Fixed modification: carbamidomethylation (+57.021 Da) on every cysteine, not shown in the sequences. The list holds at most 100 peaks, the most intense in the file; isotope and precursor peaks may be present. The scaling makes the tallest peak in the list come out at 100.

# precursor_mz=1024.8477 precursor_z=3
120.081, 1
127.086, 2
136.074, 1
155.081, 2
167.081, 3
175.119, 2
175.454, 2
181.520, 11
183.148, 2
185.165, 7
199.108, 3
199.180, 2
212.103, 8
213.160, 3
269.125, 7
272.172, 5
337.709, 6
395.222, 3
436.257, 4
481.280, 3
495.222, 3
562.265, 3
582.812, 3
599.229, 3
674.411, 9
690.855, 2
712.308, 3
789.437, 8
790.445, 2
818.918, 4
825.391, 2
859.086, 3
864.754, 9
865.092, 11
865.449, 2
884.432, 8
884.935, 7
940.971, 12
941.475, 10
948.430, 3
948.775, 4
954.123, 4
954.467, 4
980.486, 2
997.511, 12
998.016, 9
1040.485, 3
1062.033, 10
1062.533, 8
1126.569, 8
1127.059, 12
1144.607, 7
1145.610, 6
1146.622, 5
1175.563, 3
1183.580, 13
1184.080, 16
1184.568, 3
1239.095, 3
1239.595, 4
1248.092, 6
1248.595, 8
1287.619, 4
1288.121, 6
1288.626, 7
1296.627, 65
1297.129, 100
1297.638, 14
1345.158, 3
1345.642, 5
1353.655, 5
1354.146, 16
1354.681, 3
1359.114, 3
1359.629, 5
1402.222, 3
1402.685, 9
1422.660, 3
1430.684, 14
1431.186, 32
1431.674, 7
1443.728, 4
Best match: VLGPNPENEEIIMQQSEFLDDVFRPR
Probability: 90%
Modifications: none
Chemical formula: C135H210N36O44S
Calculated mass: 3071.5022 Da
Precursor error: +6.2 ppm
Protein: Uncharacterized protein (TGME49_266435, S8G7E2)
Position in protein: 1885-1910
Taxon: Toxoplasma gondii
Observed mass: 3071.521 Da
Residues whose order the peaks leave open: V1-L2, G3-P4, S16-E17, F18-D20, V22-R24
Identified fragments: 120.08 = F immonium; 127.09 = internal GP-CO; 155.08 = internal GP; 175.12 = y1; 185.17 = a2; 212.10 = internal PN; 213.16 = b2; 269.13 = internal GPN; 272.17 = y2; 337.71 = y5++; 395.22 = y6++; 481.28 = b5; 582.81 = y9++; 599.23 = internal PENEE; 674.41 = y5; 690.86 = y11++; 789.44 = y6; 790.45 = y6 iso1; 818.92 = y13++; 884.43 = y14++; 884.94 = y14++ iso1; 940.97 = y15++; 941.48 = y15++ iso1; 954.12 = y24+++; 997.51 = y16++; 998.02 = y16++ iso1; 1062.03 = y17++; 1062.53 = y17++ iso1; 1126.57 = y18++; 1175.56 = b11-NH3; 1183.58 = y19++; 1184.08 = y19++ iso1; 1239.10 = y20-H2O++; 1239.60 = y20-H2O++ iso1; 1248.09 = y20++; 1248.60 = y20++ iso1; 1287.62 = y21-H2O++; 1288.12 = y21-H2O++ iso1; 1288.63 = y21-H2O++ iso2; 1296.63 = y21++; 1297.13 = y21++ iso1; 1297.64 = y21++ iso2; 1353.66 = y22++; 1354.15 = y22++ iso1; 1430.68 = y24++; 1431.19 = y24++ iso1

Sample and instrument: In terms of species, the sample is from Toxoplasma gondii ME49. The digest was prepared with trypsin. Instrument of acquisition: Orbitrap Eclipse.